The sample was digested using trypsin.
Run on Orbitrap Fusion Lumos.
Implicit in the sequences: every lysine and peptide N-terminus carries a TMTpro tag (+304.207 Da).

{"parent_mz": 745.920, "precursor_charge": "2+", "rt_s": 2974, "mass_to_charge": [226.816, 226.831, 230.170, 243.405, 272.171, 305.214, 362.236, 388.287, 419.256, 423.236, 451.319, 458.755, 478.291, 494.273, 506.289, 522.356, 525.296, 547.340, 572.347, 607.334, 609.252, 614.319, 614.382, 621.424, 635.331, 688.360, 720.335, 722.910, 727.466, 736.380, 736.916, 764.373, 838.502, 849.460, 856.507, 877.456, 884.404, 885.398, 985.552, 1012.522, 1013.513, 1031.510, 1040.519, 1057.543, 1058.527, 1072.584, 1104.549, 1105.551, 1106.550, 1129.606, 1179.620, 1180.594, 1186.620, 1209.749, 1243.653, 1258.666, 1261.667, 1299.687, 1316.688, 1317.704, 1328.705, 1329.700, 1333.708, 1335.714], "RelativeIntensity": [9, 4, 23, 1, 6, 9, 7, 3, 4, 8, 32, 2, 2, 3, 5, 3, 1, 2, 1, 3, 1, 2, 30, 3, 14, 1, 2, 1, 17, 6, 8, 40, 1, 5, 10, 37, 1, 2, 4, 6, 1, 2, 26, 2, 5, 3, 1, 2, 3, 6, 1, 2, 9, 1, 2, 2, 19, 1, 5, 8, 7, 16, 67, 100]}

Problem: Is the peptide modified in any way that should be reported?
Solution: No, none.

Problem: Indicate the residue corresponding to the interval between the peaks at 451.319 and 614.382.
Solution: The distance between the peaks is 163.063, which fits the residue mass of tyrosine (Y), 163.063.

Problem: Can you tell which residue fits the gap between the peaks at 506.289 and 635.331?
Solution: The spacing comes out at 129.042. That corresponds to glutamate (E), residue mass 129.043.

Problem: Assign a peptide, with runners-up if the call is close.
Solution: GGSEELYK (prob. 0.99)

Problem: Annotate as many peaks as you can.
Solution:
451.319  y1+
614.382  y2+
727.466  y3+
856.507  y4+
985.552  y5+
1072.584  y6+
1129.606  y7+
362.236  b1+
419.256  b2+
506.289  b3+
635.331  b4+
764.373  b5+
877.456  b6+
1040.519  b7+
838.502  y4-H2O+
478.291  a3+
607.334  a4+
736.380  a5+
849.460  a6+
1012.522  a7+
736.916  precursor-H2O++
305.214  intact tag